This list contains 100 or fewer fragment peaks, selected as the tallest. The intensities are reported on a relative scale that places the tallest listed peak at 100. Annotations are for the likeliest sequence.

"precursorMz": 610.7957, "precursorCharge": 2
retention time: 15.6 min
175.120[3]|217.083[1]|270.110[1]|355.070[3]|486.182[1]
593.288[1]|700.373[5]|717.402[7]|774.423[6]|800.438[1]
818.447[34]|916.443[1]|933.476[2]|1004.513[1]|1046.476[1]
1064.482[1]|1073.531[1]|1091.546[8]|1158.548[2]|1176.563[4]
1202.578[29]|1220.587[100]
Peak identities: 175.120 -> y1 | 717.402 -> y6 | 818.447 -> y7 | 933.476 -> y8 | 1004.513 -> y9 | 1091.546 -> y10 | 217.083 -> b2 | 1046.476 -> b10 | 700.373 -> y6-NH3 | 800.438 -> y7-H2O | 916.443 -> y8-NH3 | 1073.531 -> y10-H2O | 270.110 -> b3-H2O | 486.182 -> b5-H2O | 1220.587 -> precursor
Hits:
  ESADTPTSTRR: 0.99
Formula: C47H81N17O21; Error: -2.0 ppm; Explained intensity: 79%; Backbone bonds with an ion: 6 of 10; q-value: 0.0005; Protein: Proliferation marker protein Ki-67 (MKI67, P46013); Measured neutral mass: 1219.577 Da; Residues the ladder does not order: P6-R10

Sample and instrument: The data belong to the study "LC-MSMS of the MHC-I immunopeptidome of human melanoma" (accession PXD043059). The sample was obtained from Homo sapiens. Sample conditions: extract: MHC class I immunoprecipitated peptides. Protease digestion: not performed. Instrument for these spectra: orbitrap.